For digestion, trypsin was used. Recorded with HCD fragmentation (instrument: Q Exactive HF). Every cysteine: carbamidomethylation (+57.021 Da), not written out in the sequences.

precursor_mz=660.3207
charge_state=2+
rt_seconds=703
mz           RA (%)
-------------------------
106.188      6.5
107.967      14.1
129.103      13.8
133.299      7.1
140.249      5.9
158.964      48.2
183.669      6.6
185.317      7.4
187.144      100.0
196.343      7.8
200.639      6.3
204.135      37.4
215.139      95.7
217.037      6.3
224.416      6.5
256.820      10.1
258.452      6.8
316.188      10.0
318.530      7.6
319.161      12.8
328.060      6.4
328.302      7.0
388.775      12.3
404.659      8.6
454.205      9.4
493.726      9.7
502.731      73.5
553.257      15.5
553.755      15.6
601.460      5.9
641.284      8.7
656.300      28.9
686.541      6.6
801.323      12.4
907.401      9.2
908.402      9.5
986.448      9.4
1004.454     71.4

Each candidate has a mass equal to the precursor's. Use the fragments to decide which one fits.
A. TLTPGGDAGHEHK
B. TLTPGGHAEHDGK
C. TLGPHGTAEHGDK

Option B, TLTPGGHAEHDGK. The b and y ion matches total 7 for A, 10 for B and 4 for C.

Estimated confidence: very high
Fragment matches:
- a2, 187.144
- b2, 215.139
- y10++, 502.731
- y10, 1004.454
- y2, 204.135
- y6, 656.300
- y11++ iso1, 553.755
- y11++, 553.257
- y1-H2O, 129.103
- y3, 319.161
- b3, 316.188
- y10-H2O++, 493.726
- y9 iso1, 908.402
- y9++, 454.205
- y10-H2O, 986.448
- y9, 907.401